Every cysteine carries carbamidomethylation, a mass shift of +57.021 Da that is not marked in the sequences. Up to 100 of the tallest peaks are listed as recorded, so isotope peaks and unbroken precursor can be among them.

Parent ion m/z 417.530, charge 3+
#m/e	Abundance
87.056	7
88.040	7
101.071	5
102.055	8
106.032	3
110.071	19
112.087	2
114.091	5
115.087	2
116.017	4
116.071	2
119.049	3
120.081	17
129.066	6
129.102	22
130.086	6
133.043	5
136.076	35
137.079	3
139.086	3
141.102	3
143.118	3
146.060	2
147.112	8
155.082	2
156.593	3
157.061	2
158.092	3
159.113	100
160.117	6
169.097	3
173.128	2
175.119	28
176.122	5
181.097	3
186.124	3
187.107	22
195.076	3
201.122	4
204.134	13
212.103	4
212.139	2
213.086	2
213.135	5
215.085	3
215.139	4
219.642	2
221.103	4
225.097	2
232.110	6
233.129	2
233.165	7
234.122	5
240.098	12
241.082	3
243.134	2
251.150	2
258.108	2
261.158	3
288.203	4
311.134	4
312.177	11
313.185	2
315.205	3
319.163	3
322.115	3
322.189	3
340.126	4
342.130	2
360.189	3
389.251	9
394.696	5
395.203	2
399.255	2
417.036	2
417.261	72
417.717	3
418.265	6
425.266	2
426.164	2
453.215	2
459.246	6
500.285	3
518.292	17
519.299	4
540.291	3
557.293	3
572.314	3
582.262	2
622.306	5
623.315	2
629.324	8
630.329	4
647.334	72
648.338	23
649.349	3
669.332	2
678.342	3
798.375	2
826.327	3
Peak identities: imm D = 88.040; imm E = 102.055; imm H = 110.071; imm R-17 = 112.087; y2(2+) = 156.593; y1-17 = 158.092; y1 = 175.119; y1 13C = 176.122; y3(2+) = 213.135; y2 = 312.177; b3-18 = 322.115; b3 = 340.126; y3 = 425.266; b4 = 453.215; y4 = 540.291; b5 = 582.262; y5 = 669.332; y6 = 798.375; b7 = 826.327
Best candidate: SDHLEEDIHR
Certainty: 0.90
Also possible: none close
Modifications: none | Molecular formula: C51H79N17O20 | Calculated monoisotopic mass: 1249.5687 Da | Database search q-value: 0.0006 | Protein: Neurofilament medium polypeptide (NEFM, P07197) | Protein's organism: Homo sapiens | Order taken from the database: S1-H3

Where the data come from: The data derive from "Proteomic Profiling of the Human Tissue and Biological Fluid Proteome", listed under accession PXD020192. The sample originates from Homo sapiens. Recorded for this sample: material: medulla oblongata; clinical group: normal. The protease used was trypsin. Fragment spectra were generated by HCD and measured on Q Exactive HF.